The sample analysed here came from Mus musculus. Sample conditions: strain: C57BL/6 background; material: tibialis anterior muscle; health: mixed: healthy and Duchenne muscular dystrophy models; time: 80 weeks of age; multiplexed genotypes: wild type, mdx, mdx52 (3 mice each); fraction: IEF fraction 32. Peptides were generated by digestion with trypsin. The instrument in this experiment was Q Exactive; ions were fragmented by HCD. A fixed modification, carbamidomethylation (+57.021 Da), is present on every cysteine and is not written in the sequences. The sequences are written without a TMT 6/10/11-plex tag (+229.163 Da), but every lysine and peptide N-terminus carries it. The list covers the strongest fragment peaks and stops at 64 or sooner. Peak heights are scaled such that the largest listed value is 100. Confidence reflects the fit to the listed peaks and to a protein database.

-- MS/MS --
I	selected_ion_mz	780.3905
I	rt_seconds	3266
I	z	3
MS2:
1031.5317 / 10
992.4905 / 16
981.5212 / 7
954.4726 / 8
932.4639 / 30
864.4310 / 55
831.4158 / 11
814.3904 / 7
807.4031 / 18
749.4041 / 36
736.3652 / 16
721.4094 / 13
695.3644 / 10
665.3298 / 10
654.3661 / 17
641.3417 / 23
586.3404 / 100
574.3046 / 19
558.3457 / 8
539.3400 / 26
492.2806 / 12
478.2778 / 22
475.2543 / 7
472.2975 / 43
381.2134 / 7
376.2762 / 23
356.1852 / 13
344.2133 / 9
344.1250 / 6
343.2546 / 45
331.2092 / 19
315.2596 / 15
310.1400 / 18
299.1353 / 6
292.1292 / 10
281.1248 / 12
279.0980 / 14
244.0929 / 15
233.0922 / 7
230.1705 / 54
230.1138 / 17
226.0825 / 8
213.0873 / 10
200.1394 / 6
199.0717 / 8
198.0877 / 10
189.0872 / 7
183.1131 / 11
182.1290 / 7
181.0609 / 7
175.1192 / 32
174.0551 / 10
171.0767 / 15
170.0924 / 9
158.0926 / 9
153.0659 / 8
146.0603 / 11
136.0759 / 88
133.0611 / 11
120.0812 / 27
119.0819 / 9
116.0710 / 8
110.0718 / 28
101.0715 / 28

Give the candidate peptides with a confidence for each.
IENYDQSTQVTW[+3.9949]YFGVR
Conf.: 0.90
Other possibilities: none

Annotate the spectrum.
ion	m/z
Imm-Q	101.07
Imm-F	120.08
Imm-Y	136.08
y1-NH3	158.09
int. ST-H2O	171.08
y1	175.12
int. ST	189.09
int. EN-H2O	226.08
int. TQ	230.11
whole tag	230.17
int. EN	244.09
int. YD	279.10
int. TW[+3.9949]	292.13
a1	315.26
y3	331.21
b1	343.25
b2	472.30
y4	478.28
a3	558.35
b3	586.34
y5	641.34
y11-H2O++	665.33
a4	721.41
b4	749.40
y6-NH3	814.39
y6	831.42
b5	864.43
y7	932.46
b6	992.49
y8	1031.53